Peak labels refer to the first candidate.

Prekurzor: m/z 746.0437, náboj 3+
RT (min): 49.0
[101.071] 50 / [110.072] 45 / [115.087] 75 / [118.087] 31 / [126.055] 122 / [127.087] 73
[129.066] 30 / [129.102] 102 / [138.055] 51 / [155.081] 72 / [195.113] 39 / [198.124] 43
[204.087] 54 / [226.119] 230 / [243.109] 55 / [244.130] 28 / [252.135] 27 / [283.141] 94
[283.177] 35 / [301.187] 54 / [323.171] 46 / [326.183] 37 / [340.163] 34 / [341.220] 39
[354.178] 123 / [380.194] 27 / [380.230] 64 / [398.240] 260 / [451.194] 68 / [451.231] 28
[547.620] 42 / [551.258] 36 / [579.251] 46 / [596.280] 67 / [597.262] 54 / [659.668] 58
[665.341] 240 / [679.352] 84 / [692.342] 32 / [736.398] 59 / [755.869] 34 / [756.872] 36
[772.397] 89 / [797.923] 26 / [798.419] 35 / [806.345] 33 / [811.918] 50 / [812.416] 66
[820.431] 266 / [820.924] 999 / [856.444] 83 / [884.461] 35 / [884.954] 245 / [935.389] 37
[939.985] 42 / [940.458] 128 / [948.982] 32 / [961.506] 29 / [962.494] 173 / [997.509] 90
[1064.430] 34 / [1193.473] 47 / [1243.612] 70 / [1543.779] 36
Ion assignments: 301.187 -> y3 | 398.240 -> y4 | 736.398 -> y8 | 962.494 -> y10 | 1543.779 -> y16 | 772.397 -> y16^2 | 820.924 -> y17^2 | 856.444 -> y18^2 | 884.954 -> y19^2 | 948.982 -> y20^2 | 997.509 -> y21^2 | 665.341 -> y21^3 | 129.066 -> b2 | 243.109 -> b3 | 340.163 -> b4 | 596.280 -> b7 | 129.102 -> y1-H2O | 283.177 -> y3-H2O | 380.230 -> y4-H2O | 811.918 -> y17-H2O^2 | 812.416 -> y17-NH3^2 | 939.985 -> y20-H2O^2 | 451.194 -> b5-NH3 | 579.251 -> b7-NH3 | 101.071 -> a2 | 127.087 -> int. GP-CO | 155.081 -> int. GP | 195.113 -> int. PP | 198.124 -> int. PQ-CO | 226.119 -> int. PQ | 252.135 -> int. GPP | 283.141 -> int. PQG | 323.171 -> int. PPQ | 354.178 -> int. PQGA | 380.194 -> int. PPQG | 451.231 -> int. PQGAP | 551.258 -> int. PPQGGN
What it could be:
#1 AGNPQGAPPQGGNKPQ(deam)GPPSPPGK: likely
#2 AGNPQGAPPQGGN(deam)KPQGPPSPPGK: long shot
The fragments leave the site open.
Protein match: Basic salivary proline-rich protein 2 (PRB2, P02812); Measured neutral mass: 2235.109 Da

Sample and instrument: Biological source: Homo sapiens. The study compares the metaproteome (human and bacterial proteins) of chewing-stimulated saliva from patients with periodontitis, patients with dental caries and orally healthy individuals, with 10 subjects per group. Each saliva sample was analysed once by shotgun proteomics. Recorded for this sample: material: stimulated saliva; extract: LysC and trypsin digest; method: nano-LC C18 reversed phase, Q Exactive HF, top12 DDA HCD. Fragmentation was carried out by HCD.